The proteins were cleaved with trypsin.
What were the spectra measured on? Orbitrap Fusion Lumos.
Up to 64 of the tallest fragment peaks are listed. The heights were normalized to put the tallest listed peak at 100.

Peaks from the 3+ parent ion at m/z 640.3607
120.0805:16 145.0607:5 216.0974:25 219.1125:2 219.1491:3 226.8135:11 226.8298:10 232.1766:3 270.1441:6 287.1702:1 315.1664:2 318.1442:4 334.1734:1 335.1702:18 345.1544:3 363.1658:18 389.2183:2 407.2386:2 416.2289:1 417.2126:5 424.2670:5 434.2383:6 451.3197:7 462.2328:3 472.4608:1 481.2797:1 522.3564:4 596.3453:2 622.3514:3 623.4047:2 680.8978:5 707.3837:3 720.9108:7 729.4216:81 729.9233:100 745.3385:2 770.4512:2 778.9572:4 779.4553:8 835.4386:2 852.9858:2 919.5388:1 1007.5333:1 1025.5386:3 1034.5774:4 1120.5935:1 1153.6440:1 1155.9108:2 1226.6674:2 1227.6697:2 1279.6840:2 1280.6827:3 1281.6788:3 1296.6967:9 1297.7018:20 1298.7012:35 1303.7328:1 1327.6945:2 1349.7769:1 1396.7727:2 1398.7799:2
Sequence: SGAFVPGIRPGEQTAK(+304.21)
Probability: 99%
Chemical formula: C79[13C]7H140N22[15N]2O25
Theoretical neutral mass: 1918.0597 Da
Bond coverage: 9 of 15
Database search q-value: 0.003
Neutral mass: 1918.060 Da
Fragment ions:
ion	m/z
imm. F	120.08
b2	145.06
b3	216.10
a4	335.17
b4-H2O	345.15
b4	363.17
internal PGIR	424.27
a5	434.24
y1	451.32
b5	462.23
y2	522.36
y3	623.40
y10^2+	680.90
y11-NH3^2+	720.91
y11^2+	729.42
y11^2+ iso1	729.92
y12^2+	778.96
y7	1034.58